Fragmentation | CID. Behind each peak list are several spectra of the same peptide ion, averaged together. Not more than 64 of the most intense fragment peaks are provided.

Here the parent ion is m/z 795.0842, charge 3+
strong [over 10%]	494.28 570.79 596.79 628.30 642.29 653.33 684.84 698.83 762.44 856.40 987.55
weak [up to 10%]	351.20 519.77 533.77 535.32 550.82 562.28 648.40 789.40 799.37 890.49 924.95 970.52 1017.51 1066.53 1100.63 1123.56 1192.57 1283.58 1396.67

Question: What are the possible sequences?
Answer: FWIHNTGPLGC[Carbamidomethyl]LPQNIALFGK
Confidence: 99%

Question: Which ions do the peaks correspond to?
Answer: 351.20 -> y3, 494.28 -> y9++, 533.77 -> b9++, 535.32 -> y5, 550.82 -> y10++, 562.28 -> b10++, 642.29 -> b11++, 648.40 -> y6, 698.83 -> b12++, 762.44 -> y7, 789.40 -> precursor-NH3+++, 799.37 -> b6, 856.40 -> b7, 890.49 -> y8, 924.95 -> b16++, 970.52 -> y9-NH3, 987.55 -> y9, 1066.53 -> b9, 1100.63 -> y10, 1123.56 -> b10, 1283.58 -> b11, 1396.67 -> b12

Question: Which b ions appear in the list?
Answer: b6, b7, b9, b10, b11, b12 and b16.

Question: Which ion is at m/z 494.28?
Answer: That's y9++ at m/z 494.28, in other words the last 9 residues (PQNIALFGK), charge 2+.

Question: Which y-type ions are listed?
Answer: y3, y5, y6, y7, y8, y9 and y10.